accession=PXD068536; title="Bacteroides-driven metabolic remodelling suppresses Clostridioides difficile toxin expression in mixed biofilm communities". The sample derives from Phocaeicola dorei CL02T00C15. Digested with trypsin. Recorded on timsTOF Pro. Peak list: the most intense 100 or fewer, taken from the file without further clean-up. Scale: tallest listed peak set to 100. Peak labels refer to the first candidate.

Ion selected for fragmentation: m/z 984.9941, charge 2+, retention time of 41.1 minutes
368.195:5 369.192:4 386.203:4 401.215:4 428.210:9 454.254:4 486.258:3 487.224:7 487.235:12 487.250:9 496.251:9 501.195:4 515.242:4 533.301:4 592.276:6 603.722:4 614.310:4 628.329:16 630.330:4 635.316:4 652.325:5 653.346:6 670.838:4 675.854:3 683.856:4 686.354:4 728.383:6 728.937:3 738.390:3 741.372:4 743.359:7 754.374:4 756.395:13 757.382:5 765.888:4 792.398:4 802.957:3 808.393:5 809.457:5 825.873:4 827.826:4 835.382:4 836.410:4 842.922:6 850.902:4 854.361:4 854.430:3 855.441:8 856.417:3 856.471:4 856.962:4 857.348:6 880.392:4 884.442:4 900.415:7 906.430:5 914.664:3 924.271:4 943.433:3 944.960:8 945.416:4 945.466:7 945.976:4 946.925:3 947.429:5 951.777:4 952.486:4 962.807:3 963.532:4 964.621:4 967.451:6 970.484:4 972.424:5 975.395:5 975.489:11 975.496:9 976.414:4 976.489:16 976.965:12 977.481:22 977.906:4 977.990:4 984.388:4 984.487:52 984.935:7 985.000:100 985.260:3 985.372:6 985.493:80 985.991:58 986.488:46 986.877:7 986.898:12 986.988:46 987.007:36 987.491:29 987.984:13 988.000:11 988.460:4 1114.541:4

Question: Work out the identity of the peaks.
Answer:
  496.251 y4
  900.415 y8
  1114.541 y10
  792.398 y15 2+
  842.922 y16 2+
  386.203 b4
  515.242 b5
  628.329 b6
  756.395 b8
  855.441 b9
  970.484 b10
  635.316 y6-NH3
  368.195 b4-H2O
  738.390 b8-H2O
  952.486 b10-H2O
  487.250 a5
  976.489 prec-NH3 2+

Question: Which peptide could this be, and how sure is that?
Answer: GQVTELGAVN[Deamidated]VM[Oxidation]TGVYTGR
Chance of being right: 90%
Close rivals: GQVTELGAVNVM[Oxidation]TGVYTGR selected as M+1 [5%]

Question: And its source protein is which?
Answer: Phosphoenolpyruvate carboxykinase (ATP) (pckA, A0A5C6KYV7), residues 41 to 59.